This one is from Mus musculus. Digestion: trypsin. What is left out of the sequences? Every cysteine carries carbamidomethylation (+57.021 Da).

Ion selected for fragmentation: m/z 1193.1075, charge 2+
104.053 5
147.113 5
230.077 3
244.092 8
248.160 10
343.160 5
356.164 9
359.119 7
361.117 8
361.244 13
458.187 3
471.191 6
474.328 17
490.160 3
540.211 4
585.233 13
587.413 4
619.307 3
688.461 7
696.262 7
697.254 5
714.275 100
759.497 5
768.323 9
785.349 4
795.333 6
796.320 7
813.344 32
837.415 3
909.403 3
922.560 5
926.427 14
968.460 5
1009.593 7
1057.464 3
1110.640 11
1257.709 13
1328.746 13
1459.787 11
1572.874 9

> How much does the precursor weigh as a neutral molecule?
2384.200 Da, which is the difference m/z − 1.00728 multiplied by 2.

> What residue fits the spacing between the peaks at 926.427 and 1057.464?
The gap amounts to 131.037; the matching residue is methionine (M) at residue mass 131.040.

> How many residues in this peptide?
Peptide length = 21 residues.

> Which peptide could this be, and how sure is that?
[Gln->pyro-Glu]-QLMDNEVLMAFTSYATIILTK
Conf.: 99%

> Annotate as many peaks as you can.
  104.053 immonium M
  147.113 y1
  230.077 int. DN
  244.092 int. NE
  248.160 y2
  343.160 int. NEV
  356.164 b3
  359.119 int. DNE
  361.117 int. MDN
  361.244 y3
  458.187 int. DNEV
  471.191 b4
  474.328 y4
  490.160 int. MDNE
  585.233 b5
  587.413 y5
  688.461 y6
  696.262 b6-H2O
  697.254 b6-NH3
  714.275 b6
  759.497 y7
  785.349 a7
  795.333 b7-H2O
  796.320 b7-NH3
  813.344 b7
  909.403 b8-NH3
  922.560 y8
  926.427 b8
  1009.593 y9
  1057.464 b9
  1110.640 y10
  1257.709 y11
  1328.746 y12
  1459.787 y13
  1572.874 y14